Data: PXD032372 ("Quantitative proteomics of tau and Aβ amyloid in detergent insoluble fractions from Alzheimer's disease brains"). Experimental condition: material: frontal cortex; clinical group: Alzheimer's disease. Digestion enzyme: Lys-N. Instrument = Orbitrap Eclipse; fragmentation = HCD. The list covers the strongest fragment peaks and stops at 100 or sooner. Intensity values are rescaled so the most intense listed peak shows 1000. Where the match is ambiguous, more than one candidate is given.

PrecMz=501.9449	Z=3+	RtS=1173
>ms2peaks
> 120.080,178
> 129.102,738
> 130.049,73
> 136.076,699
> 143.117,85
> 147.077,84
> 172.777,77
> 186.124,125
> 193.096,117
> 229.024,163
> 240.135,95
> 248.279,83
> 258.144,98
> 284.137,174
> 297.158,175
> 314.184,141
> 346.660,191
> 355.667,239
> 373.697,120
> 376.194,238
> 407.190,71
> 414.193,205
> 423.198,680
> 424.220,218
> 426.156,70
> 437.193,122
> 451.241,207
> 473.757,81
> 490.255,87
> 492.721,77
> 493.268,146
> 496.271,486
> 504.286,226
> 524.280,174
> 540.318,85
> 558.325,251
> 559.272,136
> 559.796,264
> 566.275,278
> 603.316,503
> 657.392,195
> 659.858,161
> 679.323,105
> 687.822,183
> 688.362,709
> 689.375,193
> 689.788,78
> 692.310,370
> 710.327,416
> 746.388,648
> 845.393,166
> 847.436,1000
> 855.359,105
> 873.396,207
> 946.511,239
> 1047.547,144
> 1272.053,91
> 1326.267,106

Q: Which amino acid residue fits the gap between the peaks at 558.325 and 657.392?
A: It works out to 99.067, which fits valine (V) (residue mass 99.068).

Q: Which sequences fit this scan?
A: KGLSATVTGGQKGRGS [almost certain, 99%]

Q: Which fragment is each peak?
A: 847.436 y9, 688.362 y15^2, 746.388 y8, 603.316 y13^2, 496.271 p-17^3, 559.796 y12^2, 558.325 b6, 946.511 y10, 376.194 y4, 504.286 y5, 424.220 y9^2, 657.392 b7, 689.375 y7, 524.280 y11^2, 659.858 y14^2, 1047.547 y11, 314.184 internal GQK, 186.124 b2, 373.697 y8^2, 258.144 internal GLS, 240.135 internal GLS-18, 540.318 b6-18, 473.757 y10^2

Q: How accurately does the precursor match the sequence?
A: The deviation from the calculated m/z of 501.9461 is -2.4 ppm.

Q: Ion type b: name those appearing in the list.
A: b2, b6 and b7.